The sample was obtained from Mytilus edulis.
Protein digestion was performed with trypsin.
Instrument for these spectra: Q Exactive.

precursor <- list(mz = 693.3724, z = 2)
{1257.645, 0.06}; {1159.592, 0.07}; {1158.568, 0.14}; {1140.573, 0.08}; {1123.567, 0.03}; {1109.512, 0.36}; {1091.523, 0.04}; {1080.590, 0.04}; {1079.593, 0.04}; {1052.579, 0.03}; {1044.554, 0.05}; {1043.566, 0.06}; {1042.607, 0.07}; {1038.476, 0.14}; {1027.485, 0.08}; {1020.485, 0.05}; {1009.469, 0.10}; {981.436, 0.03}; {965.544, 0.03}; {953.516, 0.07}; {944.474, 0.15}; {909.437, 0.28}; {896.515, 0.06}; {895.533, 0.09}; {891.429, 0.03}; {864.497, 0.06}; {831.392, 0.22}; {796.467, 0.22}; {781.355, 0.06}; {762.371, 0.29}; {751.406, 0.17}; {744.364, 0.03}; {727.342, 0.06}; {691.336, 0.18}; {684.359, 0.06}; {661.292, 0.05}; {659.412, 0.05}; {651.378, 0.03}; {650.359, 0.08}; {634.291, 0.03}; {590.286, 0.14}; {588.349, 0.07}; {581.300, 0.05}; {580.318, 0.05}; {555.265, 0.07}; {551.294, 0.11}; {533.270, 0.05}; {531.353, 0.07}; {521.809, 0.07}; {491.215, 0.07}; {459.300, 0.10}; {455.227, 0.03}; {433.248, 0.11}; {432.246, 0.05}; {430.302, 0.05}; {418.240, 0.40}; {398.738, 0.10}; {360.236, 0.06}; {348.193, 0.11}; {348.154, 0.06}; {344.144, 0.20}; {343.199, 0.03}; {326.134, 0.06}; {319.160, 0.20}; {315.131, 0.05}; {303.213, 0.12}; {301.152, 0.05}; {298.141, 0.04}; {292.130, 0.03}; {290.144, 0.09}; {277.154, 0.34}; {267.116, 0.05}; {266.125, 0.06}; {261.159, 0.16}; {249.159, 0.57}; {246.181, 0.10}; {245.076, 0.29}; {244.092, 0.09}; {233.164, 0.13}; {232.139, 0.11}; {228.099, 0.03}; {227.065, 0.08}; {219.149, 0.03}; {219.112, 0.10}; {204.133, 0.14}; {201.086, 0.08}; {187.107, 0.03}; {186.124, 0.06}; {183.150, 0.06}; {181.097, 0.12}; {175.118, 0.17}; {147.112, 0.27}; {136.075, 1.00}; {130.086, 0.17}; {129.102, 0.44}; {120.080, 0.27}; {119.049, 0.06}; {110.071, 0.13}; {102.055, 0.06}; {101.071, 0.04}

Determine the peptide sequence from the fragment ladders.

Precursor m/z 693.3724 at 2+ works out to 1384.730 Da neutral mass.

From the C-terminus, the y series, with water plus one proton (19.018) as its origin:
y1 147.112: +128.094 = K
y2 246.181: +99.069 = V
y4 430.302: +184.121 = a gap that could be A + L/I
y5 531.353: +101.051 = T
y6 659.412: +128.059 = Q
y7 796.467: +137.055 = H
y8 895.533: +99.066 = V
y9 1042.607: +147.074 = F
Remainder from the last y ion to MH+: 343.13 = a stretch of undetermined residues

b ions: N-terminus first, starting mass one proton (1.007):
b2 245.076: +244.069 = a gap that could be D + E, or M(+15.99) + P
b3 344.144: +99.068 = V
b4 491.215: +147.071 = F
b5 590.286: +99.071 = V
b6 727.342: +137.056 = H
b 1027.485: +300.143 = a stretch of undetermined residues
b 1140.573: +113.088 = L/I
Between the last b ion and the whole peptide (MH+ - H2O): 227.15 = a gap that could be A + R, or K + V

b 1027.485 plus y 430.302 differs from the neutral mass plus two protons by 71.04 = A

These steps get as far as [244.069]VFVHQTALVK, leaving the gaps open. L stands for leucine or isoleucine, which have the same mass.

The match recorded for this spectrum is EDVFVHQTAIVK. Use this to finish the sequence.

ED weighs 244.070, for the gap of 244.069.
Whole peptide: calculated 1384.735 Da, measured 1384.730.

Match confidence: 0.99
Peaks accounted for: [(129.102, "y1-H2O"), (245.076, "b2"), (120.080, "imm. F"), (147.112, "y1"), (796.467, "y7"), (344.144, "b3"), (130.086, "y1-NH3"), (590.286, "b5"), (110.071, "imm. H"), (1009.469, "b9-H2O"), (246.181, "y2"), (398.738, "y7^2"), (895.533, "y8"), (227.065, "b2-H2O"), (1140.573, "b10"), (1027.485, "b9"), (521.809, "y9^2"), (531.353, "y5"), (1042.607, "y9"), (491.215, "b4"), (102.055, "a1"), (727.342, "b6"), (684.359, "p-H2O^2"), (326.134, "b3-H2O"), (430.302, "y4"), (659.412, "y6"), (301.152, "int(QTA)"), (101.071, "imm. Q")]